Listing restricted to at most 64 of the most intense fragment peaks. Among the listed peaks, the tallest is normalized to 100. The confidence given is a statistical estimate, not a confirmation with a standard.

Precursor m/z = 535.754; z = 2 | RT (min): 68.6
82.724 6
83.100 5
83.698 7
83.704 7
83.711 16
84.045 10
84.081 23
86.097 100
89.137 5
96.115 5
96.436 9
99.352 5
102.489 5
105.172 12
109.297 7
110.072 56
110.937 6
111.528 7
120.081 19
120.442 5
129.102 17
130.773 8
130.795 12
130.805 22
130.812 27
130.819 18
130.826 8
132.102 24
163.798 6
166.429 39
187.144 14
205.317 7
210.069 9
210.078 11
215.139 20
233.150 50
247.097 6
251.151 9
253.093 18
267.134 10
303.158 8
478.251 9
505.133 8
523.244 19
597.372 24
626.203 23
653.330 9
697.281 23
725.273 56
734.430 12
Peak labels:
132.102: y1 +L
233.150: y2 +T
253.093: b2 +DH
626.203: b5 +DEE
725.273: b6 +V
215.139: y2-H2O
697.281: a6
84.045: immonium E-H2O
86.097: immonium L/I
110.072: immonium H
Assignment: DHDEEVITL
Reliability: near certain
Mods: none
Elemental formula: C45H71N11O19
Calculated monoisotopic mass: 1069.4928 Da
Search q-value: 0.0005
Species: Homo sapiens
Measured neutral mass: 1069.493 Da
Residues the ladder does not order: D1-H2, D3-E5

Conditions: Material from Homo sapiens was analysed. The sample: material: leukemic blasts; clinical group: acute myeloid leukemia; extract: MHC class I peptides. A protease was not used on the sample before the peptides were measured. These spectra were measured on Q Exactive HF.